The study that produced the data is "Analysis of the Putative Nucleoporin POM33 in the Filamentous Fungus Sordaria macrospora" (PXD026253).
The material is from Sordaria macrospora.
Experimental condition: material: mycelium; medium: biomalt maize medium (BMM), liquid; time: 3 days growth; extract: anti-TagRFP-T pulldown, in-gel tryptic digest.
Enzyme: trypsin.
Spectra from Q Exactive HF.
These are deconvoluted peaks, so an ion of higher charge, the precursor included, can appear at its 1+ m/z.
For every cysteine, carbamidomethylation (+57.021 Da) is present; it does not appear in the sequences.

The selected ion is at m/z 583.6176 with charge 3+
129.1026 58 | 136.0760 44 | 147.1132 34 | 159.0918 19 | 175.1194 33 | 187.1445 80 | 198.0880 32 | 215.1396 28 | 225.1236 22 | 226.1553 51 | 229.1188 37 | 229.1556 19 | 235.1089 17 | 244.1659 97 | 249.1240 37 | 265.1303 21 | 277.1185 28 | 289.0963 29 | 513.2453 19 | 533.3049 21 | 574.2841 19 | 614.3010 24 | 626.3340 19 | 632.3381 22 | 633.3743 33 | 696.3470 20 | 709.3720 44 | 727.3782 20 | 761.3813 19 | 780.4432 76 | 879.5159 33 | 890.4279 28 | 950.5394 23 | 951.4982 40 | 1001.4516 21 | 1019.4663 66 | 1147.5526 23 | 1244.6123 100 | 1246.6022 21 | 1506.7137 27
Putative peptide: (ac)-SIDFPKEEENTIER - almost certain, 99%
PTMs: acetylation on the N-terminus; Molecular formula: C75H117N19O29; Calculated mass: 1747.8265 Da; Intensity explained: 32%; Backbone bonds with an ion: 9 of 13; Protein match: Isoleucine--tRNA ligase, cytoplasmic (SMACR_07812, A0A8S8ZH26); Protein positions: 2-15; Protein's organism: Sordaria macrospora; Order not fixed by the main ion series: S1-I2, N10-E13
Annotation: 175.1194 is y_1, 632.3381 is y_5, 761.3813 is y_6, 890.4279 is y_7, 1019.4663 is y_8, 1147.5526 is y_9, 574.2841 is y_9^2+, 1244.6123 is y_10, 696.3470 is y_11^2+, 1506.7137 is y_12, 1001.4516 is y_8-18, 614.3010 is y_10-17^2+, 225.1236 is b_2-18, 215.1396 is a_2